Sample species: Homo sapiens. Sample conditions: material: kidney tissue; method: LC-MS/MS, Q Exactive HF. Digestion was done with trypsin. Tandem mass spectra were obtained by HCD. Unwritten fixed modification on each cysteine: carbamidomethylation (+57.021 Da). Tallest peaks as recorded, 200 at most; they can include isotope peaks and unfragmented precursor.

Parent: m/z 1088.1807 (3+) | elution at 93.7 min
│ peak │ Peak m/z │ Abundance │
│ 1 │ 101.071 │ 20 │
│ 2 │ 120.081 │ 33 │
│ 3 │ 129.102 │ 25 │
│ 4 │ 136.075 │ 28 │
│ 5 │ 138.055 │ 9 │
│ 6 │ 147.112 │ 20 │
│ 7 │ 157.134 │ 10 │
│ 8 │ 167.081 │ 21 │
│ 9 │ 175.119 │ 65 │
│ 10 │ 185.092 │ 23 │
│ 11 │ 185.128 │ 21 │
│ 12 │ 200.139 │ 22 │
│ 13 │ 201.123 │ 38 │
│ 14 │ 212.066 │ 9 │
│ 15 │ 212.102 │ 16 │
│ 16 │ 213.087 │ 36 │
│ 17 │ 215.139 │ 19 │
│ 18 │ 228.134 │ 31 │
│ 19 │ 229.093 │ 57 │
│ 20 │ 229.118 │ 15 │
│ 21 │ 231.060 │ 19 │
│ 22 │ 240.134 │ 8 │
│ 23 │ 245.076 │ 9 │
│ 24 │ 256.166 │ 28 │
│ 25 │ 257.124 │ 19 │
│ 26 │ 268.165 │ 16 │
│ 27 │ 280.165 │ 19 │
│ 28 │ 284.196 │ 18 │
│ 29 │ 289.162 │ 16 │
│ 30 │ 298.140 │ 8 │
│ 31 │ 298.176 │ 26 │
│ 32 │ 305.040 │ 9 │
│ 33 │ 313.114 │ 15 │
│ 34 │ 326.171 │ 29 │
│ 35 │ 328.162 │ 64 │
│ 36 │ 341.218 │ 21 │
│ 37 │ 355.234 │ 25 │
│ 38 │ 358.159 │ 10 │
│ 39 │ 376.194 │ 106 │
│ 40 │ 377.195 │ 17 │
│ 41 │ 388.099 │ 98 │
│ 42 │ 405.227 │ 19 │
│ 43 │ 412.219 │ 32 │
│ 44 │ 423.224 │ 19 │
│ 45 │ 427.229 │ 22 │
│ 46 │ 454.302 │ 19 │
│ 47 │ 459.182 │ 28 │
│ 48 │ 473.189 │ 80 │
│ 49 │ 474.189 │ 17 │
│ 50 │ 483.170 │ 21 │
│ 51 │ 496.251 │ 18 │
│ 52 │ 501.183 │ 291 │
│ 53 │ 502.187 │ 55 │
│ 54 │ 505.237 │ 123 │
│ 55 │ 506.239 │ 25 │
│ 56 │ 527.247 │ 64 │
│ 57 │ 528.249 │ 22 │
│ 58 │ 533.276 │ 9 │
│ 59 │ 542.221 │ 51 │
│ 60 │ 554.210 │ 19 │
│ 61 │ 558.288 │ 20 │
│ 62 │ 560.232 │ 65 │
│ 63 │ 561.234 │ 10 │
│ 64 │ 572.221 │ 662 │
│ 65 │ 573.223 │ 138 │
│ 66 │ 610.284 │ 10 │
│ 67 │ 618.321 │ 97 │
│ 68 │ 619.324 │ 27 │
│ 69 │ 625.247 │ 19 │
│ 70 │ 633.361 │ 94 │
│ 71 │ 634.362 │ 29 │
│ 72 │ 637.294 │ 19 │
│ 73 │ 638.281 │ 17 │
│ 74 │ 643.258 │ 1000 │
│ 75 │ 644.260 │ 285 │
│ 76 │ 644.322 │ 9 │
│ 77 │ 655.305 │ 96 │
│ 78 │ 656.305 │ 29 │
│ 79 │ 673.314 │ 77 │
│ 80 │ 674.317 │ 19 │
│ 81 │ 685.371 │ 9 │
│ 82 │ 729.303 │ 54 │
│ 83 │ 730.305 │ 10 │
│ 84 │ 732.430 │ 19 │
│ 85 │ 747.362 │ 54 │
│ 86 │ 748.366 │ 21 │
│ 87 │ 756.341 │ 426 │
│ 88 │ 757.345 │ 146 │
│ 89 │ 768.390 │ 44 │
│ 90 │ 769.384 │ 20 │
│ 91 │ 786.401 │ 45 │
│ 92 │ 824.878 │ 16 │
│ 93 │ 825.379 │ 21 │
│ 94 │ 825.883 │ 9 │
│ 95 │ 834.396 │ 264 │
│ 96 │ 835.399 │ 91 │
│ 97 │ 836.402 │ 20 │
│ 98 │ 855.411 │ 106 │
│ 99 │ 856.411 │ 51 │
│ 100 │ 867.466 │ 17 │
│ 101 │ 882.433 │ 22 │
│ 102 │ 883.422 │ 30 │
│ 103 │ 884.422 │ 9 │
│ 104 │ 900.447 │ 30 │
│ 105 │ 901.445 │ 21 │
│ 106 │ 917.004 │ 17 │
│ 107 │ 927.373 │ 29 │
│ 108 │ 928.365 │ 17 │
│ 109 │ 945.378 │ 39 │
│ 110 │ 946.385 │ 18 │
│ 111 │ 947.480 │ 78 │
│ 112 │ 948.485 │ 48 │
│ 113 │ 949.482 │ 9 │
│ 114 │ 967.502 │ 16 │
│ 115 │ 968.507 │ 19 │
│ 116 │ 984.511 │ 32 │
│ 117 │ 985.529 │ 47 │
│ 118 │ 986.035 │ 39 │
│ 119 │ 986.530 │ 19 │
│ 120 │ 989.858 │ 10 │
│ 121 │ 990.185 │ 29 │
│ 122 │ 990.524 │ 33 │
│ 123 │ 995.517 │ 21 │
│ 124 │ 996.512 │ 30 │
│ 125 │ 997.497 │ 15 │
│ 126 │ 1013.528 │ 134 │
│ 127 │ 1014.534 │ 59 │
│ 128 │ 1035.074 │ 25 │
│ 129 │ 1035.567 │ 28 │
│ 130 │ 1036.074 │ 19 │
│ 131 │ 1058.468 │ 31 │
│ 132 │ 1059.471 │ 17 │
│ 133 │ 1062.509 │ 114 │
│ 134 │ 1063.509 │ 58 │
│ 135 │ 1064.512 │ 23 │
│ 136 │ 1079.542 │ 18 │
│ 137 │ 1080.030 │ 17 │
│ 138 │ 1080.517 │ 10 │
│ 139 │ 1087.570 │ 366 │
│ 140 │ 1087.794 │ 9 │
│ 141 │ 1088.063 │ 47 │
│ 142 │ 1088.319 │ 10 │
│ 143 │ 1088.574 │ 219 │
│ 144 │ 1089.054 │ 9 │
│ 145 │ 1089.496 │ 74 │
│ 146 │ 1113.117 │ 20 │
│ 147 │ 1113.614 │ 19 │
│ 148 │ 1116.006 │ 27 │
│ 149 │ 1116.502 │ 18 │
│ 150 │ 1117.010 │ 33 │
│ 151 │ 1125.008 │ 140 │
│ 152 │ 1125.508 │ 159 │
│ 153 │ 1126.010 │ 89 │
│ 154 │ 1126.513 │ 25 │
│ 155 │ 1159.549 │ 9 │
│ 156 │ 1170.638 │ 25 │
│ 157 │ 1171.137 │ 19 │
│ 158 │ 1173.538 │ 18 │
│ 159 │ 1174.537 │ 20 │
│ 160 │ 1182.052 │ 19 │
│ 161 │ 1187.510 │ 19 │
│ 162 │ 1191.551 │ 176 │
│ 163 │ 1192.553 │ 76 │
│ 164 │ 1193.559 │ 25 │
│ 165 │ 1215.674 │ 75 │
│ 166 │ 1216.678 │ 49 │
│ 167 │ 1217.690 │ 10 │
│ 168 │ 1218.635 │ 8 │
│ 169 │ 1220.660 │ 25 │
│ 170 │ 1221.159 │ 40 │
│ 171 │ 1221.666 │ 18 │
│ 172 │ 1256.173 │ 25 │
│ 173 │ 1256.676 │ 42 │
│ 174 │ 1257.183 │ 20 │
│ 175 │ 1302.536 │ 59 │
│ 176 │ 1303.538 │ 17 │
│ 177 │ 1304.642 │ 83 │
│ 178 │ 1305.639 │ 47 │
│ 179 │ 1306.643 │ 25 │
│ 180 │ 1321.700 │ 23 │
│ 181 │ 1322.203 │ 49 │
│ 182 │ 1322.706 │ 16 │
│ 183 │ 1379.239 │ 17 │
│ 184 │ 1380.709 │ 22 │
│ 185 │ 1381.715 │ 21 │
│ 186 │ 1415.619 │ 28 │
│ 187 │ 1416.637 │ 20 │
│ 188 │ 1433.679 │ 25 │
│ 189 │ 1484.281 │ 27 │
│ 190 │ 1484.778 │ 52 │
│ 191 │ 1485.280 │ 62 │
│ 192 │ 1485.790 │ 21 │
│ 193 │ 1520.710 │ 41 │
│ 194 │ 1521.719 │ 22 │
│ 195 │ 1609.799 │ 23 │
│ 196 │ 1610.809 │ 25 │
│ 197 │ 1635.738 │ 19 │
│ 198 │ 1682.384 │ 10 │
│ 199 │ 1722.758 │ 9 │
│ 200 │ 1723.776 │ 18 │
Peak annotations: 101.07 = Imm-Q; 175.12 = y1; 280.17 = internal-IPS-H2O; 289.16 = y2; 298.18 = internal-IPS; 313.11 = b3-H2O; 341.22 = internal-LIN; 358.16 = internal-IED; 376.19 = y3; 377.20 = y3 13C; 412.22 = internal-NIPS; 454.30 = internal-LINI; 459.18 = b4; 505.24 = y4; 506.24 = y4 13C; 527.25 = internal-PSLND; 528.25 = internal-PSLND 13C; 542.22 = b5-H2O; 560.23 = b5; 561.23 = b5 13C; 618.32 = y5; 619.32 = y5 13C; 655.31 = b6-H2O; 656.31 = b6-H2O 13C; 673.31 = b6; 674.32 = b6 13C; 747.36 = y6; 748.37 = y6 13C; 768.39 = b7-H2O; 786.40 = b7; 834.40 = y7; 835.40 = y7 13C; 836.40 = y7 13C2; 882.43 = b8-H2O; 883.42 = b8-NH3; 884.42 = b8-NH3 13C; 900.45 = b8; 901.45 = b8 13C; 947.48 = y8; 948.49 = y8 13C; 949.48 = y8 13C2; 985.53 = a9; 986.53 = a9 13C; 995.52 = b9-H2O; 996.51 = b9-H2O 13C; 1013.53 = b9; 1014.53 = b9 13C; 1062.51 = y9; 1063.51 = y9 13C; 1064.51 = y9 13C2; 1116.01 = y20-H2O²⁺; 1116.50 = y20-H2O²⁺ 13C; 1117.01 = y20-H2O²⁺ 13C2; 1125.01 = y20²⁺; 1125.51 = y20²⁺ 13C; 1126.01 = y20²⁺ 13C2; 1126.51 = y20²⁺ 13C3; 1173.54 = y10-H2O; 1174.54 = y10-H2O 13C; 1191.55 = y10; 1192.55 = y10 13C; 1193.56 = y10 13C2; 1304.64 = y11; 1305.64 = y11 13C; 1306.64 = y11 13C2; 1433.68 = y12; 1520.71 = y13; 1521.72 = y13 13C; 1635.74 = y14; 1722.76 = y15
Proposed sequence: DSQQTLINIPSLNDSDSEIEDISEIESNR isolated at M+1
Reliability: fairly high, 90%
Chemical formula: C133H217N37O58
Calculated monoisotopic mass: 3260.5168 Da
Intensity explained: 34%
Backbone bonds with an ion: 21 of 28
Protein: Tight junction protein 2 (TJP2, Q9UDY2)
Position in protein: 384-412
Species: Homo sapiens
Order not fixed by the main ion series: D1-Q4, P10-D14